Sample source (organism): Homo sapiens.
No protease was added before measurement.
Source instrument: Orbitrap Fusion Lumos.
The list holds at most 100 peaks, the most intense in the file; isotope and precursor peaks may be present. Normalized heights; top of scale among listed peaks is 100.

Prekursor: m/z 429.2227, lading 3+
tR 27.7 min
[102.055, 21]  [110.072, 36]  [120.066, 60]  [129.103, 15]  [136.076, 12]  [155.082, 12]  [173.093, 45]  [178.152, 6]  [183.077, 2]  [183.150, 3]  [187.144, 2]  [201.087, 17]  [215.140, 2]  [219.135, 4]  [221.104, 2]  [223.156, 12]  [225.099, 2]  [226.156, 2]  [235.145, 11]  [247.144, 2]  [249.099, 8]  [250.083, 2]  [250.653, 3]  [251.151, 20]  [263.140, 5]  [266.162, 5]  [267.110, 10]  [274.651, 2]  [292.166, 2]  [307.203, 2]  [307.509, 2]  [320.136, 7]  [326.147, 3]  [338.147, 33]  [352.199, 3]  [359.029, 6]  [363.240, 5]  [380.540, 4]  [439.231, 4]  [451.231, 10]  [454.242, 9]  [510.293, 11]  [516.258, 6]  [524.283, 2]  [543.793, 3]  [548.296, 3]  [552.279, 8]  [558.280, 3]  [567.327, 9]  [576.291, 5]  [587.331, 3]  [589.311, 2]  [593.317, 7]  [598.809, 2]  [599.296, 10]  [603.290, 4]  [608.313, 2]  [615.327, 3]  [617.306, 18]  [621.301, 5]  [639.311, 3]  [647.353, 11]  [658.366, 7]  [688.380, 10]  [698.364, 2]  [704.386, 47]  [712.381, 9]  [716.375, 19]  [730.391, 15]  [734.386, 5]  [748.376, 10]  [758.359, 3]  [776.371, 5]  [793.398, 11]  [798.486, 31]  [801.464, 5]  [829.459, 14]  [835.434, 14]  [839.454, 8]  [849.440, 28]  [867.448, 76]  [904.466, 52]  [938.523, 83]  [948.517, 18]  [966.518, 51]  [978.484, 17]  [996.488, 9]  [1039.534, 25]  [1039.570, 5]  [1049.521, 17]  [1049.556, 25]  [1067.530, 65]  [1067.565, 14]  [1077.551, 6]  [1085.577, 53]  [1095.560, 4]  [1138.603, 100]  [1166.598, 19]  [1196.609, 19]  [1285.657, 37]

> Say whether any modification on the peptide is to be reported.
Negative.

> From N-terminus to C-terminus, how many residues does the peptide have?
The peptide is 11 residues long.

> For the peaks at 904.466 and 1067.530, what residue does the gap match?
Observed 163.064, residue mass 163.063, matched to tyrosine (Y).

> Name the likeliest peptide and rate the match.
AEHLTSHKYVT (prob. 99%)

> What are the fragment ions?
1138.603 -> a10, 1067.530 -> b9, 120.066 -> y1, 1085.577 -> y9, 904.466 -> b8, 173.093 -> a2, 1285.657 -> precursor, 110.072 -> imm(H), 338.147 -> b3, 1039.534 -> a9, 102.055 -> y1-18, 251.151 -> internal HL, 1166.598 -> b10, 1196.609 -> y10-18, 716.375 -> y6-18, 948.517 -> y8, 201.087 -> b2, 1049.521 -> b9-18, 1067.565 -> y9-18, 835.434 -> y7, 223.156 -> internal HL-28, 136.076 -> imm(Y), 510.293 -> y4, 235.145 -> internal YV-28, 647.353 -> y5, 599.296 -> y10-17^2, 267.110 -> internal EH, 451.231 -> b4, 748.376 -> a7, 454.242 -> internal TSHK, 249.099 -> internal EH-18, 552.279 -> b5, 320.136 -> b3-18, 516.258 -> internal SHKY, 734.386 -> y6, 263.140 -> internal YV, 621.301 -> b6-18, 776.371 -> b7, 266.162 -> internal HK, 439.231 -> internal HLTS, 219.135 -> y2, 758.359 -> b7-18, 352.199 -> internal HLT, 639.311 -> b6, 326.147 -> internal TSH, 187.144 -> internal LT-28, 524.283 -> a5, 292.166 -> internal KY, 215.140 -> internal LT, 225.099 -> internal SH, 183.077 -> b2-18, 598.809 -> y10-18^2

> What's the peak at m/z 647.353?
For m/z 647.353, the assignment is y5: the last 5 residues (HKYVT), charge 1+.